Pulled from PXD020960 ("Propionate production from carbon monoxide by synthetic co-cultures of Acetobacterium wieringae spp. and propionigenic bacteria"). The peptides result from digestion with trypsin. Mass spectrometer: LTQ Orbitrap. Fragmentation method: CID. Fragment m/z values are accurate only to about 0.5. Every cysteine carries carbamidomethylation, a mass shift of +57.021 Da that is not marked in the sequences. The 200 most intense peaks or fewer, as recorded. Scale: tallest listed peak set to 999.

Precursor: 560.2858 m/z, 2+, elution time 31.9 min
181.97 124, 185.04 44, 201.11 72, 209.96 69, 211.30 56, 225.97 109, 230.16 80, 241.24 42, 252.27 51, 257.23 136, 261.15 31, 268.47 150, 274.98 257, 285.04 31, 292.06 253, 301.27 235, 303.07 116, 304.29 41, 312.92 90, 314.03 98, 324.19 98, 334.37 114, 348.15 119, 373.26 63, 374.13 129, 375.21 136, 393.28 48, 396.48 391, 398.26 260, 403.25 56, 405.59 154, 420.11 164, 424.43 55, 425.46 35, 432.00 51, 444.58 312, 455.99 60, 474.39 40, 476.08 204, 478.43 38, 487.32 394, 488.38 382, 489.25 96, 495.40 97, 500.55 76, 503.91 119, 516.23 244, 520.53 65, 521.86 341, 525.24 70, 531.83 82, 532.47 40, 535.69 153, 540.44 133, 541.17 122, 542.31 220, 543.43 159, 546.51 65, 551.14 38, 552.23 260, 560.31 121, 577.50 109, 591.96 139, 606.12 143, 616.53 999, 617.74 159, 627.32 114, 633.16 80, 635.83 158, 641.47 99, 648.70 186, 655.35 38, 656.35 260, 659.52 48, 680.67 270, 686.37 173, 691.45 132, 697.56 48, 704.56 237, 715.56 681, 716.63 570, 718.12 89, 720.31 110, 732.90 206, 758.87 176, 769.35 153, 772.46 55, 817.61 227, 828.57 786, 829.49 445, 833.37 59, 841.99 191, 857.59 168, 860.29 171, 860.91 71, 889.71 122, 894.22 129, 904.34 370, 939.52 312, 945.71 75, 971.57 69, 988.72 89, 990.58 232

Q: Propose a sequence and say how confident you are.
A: MCLVEIAGAR (confidence 0.99)

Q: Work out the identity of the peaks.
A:
mz,ion
292.06,b_2
374.13,y_4
487.32,y_5
616.53,y_6
697.56,y_7-H2O
715.56,y_7
817.61,b_7
828.57,y_8
829.49,y_8 M+1
945.71,b_9
971.57,y_9-NH3
988.72,y_9

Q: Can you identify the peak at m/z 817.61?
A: The ion at m/z 817.61 is b_7, corresponding to the first 7 residues (MCLVEIA), charge 1+.

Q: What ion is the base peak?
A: Assignment for m/z 616.53: y_6, i.e. the last 6 residues (EIAGAR), charge 1+.

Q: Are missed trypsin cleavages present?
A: None.